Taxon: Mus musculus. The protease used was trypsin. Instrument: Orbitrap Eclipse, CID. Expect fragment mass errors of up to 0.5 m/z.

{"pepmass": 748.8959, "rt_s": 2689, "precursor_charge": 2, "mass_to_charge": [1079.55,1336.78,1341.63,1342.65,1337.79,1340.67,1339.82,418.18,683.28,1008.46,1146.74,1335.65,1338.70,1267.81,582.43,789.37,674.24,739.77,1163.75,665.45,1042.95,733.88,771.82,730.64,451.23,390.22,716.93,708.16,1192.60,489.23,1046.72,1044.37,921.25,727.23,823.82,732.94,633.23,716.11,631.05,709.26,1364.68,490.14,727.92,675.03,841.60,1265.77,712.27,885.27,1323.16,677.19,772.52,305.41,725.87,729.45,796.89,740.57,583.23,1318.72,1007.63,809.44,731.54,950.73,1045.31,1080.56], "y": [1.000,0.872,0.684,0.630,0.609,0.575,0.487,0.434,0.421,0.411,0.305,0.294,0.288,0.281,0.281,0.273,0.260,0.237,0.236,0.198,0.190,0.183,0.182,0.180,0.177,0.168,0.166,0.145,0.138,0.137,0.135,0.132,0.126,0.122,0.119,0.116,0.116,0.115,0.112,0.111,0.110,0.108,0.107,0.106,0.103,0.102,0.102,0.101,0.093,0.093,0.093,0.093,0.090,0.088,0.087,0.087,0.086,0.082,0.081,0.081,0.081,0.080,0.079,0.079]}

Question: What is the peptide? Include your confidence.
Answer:
  [+304.2071]-IASGRPYNPSM | 99%

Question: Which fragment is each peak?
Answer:
mz,ion
390.22,a1
418.18,b1
489.23,b2
631.05,b9²⁺
633.23,b4
708.16,y6
739.77,p-H2O²⁺
772.52,b5-NH3
789.37,b5
921.25,y8
1008.46,y9
1079.55,y10
1080.56,y10 isotope
1163.75,b8

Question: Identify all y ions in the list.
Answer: y6, y8, y9 and y10.

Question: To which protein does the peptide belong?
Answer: Betaine--homocysteine S-methyltransferase 1 (Bhmt, O35490), residues 357 to 367.